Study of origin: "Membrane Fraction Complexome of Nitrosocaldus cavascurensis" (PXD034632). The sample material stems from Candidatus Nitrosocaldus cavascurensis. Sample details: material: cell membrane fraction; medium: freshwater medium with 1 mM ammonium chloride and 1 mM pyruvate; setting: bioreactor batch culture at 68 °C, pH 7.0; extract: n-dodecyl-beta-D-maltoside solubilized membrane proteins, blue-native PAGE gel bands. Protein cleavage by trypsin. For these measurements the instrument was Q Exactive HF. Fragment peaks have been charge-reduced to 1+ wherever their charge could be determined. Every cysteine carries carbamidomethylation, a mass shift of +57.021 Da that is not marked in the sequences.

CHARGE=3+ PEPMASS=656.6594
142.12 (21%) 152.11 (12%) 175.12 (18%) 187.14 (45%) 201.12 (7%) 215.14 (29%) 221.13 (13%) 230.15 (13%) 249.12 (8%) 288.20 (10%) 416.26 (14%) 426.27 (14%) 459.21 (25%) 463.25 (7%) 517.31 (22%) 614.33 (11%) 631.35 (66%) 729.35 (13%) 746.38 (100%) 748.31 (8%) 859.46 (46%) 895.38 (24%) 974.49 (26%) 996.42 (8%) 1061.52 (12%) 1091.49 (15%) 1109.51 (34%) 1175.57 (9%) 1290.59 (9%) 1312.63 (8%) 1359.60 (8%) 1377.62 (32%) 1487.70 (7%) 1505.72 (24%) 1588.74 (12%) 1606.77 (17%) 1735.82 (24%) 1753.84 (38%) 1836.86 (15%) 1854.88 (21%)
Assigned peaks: {"175.12": "y1 +R", "288.20": "y2 +I", "416.26": "y3 +Q", "517.31": "y4 +T", "631.35": "y5 +N", "746.38": "y6 +D", "859.46": "y7 +L", "974.49": "y8 +D", "1061.52": "y9 +S", "1175.57": "y10 +N", "1290.59": "y11 +D", "1377.62": "y12 +S", "1505.72": "y13 +K", "1606.77": "y14 +T", "1753.84": "y15 +F", "1854.88": "y16 +T", "215.14": "b2 +LT", "463.25": "b4 +FT", "1109.51": "b10", "614.33": "y5-NH3", "729.35": "y6-NH3", "1359.60": "y12-H2O", "1487.70": "y13-H2O", "1588.74": "y14-H2O", "1735.82": "y15-H2O", "1836.86": "y16-H2O", "1091.49": "b10-H2O", "187.14": "a2", "221.13": "int(TF-CO)", "230.15": "int(TK)", "249.12": "int(TF)"}
Peptide: LTFTKSDNSDLDNTQIR
Confidence: 99%
Calculated monoisotopic mass: 1966.9596 Da
Error: -1.6 ppm
Share of listed intensity explained: 85%
Bonds covered: 16 of 16
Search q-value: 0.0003
Protein: Putative Surface associated S-layer protein (NCAV_0187, A0A2K5AP30)
Residues: 670-686
Stretches of unproven order: none